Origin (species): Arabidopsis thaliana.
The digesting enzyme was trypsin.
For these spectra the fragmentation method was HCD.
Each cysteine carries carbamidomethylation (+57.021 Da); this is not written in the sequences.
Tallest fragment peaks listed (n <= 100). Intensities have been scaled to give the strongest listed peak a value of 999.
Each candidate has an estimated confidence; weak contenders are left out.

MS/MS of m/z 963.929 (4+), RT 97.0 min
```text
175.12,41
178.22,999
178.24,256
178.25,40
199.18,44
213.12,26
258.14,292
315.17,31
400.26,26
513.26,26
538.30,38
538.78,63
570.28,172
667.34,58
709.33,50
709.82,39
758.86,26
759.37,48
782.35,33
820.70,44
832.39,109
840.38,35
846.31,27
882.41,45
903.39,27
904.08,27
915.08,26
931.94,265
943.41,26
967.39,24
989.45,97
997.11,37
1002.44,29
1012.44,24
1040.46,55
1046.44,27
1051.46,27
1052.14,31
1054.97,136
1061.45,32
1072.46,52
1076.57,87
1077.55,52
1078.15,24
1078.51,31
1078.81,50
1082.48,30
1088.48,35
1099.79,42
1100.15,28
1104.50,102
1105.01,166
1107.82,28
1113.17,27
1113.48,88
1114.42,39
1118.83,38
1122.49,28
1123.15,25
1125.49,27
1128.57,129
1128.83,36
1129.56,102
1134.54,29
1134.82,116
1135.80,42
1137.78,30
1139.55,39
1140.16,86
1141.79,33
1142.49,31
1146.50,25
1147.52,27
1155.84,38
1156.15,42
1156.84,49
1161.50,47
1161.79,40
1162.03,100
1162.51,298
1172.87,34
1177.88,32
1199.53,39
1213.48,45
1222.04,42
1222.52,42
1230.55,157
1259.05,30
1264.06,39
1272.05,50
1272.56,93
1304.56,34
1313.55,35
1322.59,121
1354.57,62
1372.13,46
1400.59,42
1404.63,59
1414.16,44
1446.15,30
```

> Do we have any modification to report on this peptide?
Yes, as follows: oxidation on M10 and oxidation on M13.

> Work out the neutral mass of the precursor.
Mass (neutral) 3851.687 Da, computed as (m/z − 1.00728) × 4.

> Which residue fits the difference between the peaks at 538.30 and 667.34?
The gap amounts to 129.04; the matching residue is glutamate (E) at residue mass 129.04.

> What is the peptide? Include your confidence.
* SGILGENNNM(+15.99)VTM(+15.99)HDVMDAQFVYDNSRDESYLR	firm

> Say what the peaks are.
175.12 y1; 258.14 b3; 513.26 y8 2+; 538.30 y4; 570.28 y9 2+; 667.34 y5; 709.33 y11 2+; 758.86 y12 2+; 820.70 y20 3+; 832.39 y13 2+; 882.41 b9-NH3; 903.39 y22 3+; 931.94 y15 2+; 989.45 y16 2+; 1046.44 b10; 1054.97 y17 2+; 1061.45 y26 3+; 1104.50 y18 2+; 1105.01 y18 2+ iso1; 1134.82 b30 3+; 1139.55 y9; 1142.49 y28 3+; 1161.50 y29 3+; 1162.03 y19 2+; 1222.04 y20-NH3 2+; 1230.55 y20 2+; 1322.59 y22-CH4SO 2+; 1354.57 y22 2+; 1400.59 y11-NH3

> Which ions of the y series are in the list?
y1, y4, y5, y8, y9, y11, y12, y13, y15, y16, y17, y18, y19, y20, y22, y26, y28 and y29.